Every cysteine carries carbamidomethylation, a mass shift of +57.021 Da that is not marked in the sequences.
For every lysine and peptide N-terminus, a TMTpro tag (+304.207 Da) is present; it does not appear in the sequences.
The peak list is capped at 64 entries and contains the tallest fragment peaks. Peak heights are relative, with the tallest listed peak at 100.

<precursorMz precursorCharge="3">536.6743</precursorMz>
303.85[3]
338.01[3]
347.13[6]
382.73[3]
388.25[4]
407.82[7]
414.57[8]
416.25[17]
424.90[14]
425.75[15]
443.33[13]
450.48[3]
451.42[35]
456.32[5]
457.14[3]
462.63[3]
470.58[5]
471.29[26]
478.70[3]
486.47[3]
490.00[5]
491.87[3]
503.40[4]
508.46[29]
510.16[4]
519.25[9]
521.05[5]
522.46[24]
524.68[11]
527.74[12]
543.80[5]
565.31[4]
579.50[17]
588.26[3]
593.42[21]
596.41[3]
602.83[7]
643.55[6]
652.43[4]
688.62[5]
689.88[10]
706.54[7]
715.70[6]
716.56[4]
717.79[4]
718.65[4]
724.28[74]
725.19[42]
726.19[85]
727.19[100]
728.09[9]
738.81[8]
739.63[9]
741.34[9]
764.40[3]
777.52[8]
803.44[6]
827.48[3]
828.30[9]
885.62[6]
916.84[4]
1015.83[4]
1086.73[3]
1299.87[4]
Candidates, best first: {"RLQEALAAK": "99%"}
Modifications: only the fixed ones
Chemical formula: C59[13C]14H128N16[15N]4O19
Explained intensity: 22%
Bond coverage: 5 of 8
From protein: Golgin subfamily A member 3 (GOLGA3, Q08378)
Position in protein: 1009-1017
Taxon: Homo sapiens
Explained peaks: y1 451.42, y2 522.46, y3 593.42, y4 706.54, y5 777.52, b4 2+ 416.25, b6 1015.83, b6 2+ 508.46, b7 1086.73, b7 2+ 543.80, b8 2+ 579.50

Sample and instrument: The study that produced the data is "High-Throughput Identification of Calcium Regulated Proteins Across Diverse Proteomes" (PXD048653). The sample comes from Homo sapiens. The sample: strain: HEK293T; material: cell lysate, soluble fraction after heating; treatment: thermal gradient 42-62 °C (PISA); fraction: 2. The peptides come from proteins digested with trypsin. Measured on Orbitrap Eclipse (CID). Low-resolution MS/MS; allow 0.5 m/z on fragment masses.